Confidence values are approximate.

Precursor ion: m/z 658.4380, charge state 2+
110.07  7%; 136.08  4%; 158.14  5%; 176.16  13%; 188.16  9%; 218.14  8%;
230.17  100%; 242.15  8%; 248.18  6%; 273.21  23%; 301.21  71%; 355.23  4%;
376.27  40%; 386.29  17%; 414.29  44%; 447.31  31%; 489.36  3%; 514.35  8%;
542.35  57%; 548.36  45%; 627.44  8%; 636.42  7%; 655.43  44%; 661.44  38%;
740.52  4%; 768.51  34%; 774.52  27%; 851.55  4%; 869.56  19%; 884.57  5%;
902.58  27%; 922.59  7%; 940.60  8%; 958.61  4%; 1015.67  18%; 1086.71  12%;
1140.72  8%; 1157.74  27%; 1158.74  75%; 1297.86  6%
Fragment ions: cleaved tag 230.17 | b1 301.21 | b3 542.35 | y3 548.36 | b2 414.29 | b4 655.43 | y1 376.27 | y4 661.44 | b5 768.51 | y2 447.31 | y5 774.52 | y6 902.58 | a1 273.21 | b6 869.56 | y7 1015.67 | a2 386.29 | b7 940.60 | a4 627.44 | a3 514.35 | int(IQ) 242.15 | b7-18 922.59 | y6-18 884.57 | int(IQL) 355.23 | b6-18 851.55 | a5 740.52
Best hit: [+229.1629]-AIQLLTAK[+229.1629], probability 99%
Formula: C55[13C]8H112N12[15N]2O15
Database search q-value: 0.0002
Protein match: VWFA domain-containing protein (NEMVEDRAFT_v1g199049, A7RLX4)
Protein's organism: Nematostella vectensis
Observed mass: 1314.861 Da
Order not fixed by the main ion series: none

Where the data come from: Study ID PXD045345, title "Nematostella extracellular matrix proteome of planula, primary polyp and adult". The sample was sourced from Nematostella vectensis. The sample: material: decellularized mesoglea (extracellular matrix). Protein digestion was performed with trypsin. Recorded on Q Exactive.